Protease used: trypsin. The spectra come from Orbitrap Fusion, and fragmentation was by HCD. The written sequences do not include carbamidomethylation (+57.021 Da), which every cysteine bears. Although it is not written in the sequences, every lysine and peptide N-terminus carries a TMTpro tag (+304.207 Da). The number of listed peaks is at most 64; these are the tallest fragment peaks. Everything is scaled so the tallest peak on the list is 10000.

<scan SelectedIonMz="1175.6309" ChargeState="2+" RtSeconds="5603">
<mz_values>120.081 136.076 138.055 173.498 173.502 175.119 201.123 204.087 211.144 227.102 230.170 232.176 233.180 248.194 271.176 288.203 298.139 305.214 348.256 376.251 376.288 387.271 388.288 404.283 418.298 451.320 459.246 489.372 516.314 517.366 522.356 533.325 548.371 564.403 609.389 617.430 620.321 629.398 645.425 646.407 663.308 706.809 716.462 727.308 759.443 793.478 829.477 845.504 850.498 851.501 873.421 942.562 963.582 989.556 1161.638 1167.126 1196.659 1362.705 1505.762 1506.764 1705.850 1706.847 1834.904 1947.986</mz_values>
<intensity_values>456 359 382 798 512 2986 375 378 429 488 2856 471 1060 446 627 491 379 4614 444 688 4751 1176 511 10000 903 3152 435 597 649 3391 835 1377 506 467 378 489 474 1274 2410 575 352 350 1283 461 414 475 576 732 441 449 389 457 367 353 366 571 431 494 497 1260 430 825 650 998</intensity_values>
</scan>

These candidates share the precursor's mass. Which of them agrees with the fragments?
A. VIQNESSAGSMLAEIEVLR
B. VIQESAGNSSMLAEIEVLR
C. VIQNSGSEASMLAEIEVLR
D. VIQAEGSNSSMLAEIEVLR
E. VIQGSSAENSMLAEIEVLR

Which one? D, VIQAEGSNSSMLAEIEVLR.

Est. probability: 0.99
Marked peaks:
y1+ 175.119
y2+ 288.203
y3+ 387.271
y4+ 516.314
y5+ 629.398
y7+ 829.477
y8+ 942.562
y14+ 1505.762
y16+ 1705.850
b1+ 404.283
b2+ 517.366
b3+ 645.425
b4+ 716.462
b5+ 845.504
b7+ 989.556
y2-NH3+ 271.176
a1+ 376.288
a2+ 489.372
a3+ 617.430
precursor-NH3++ 1167.126
tag ion 305.214
y16+ isotope 1706.847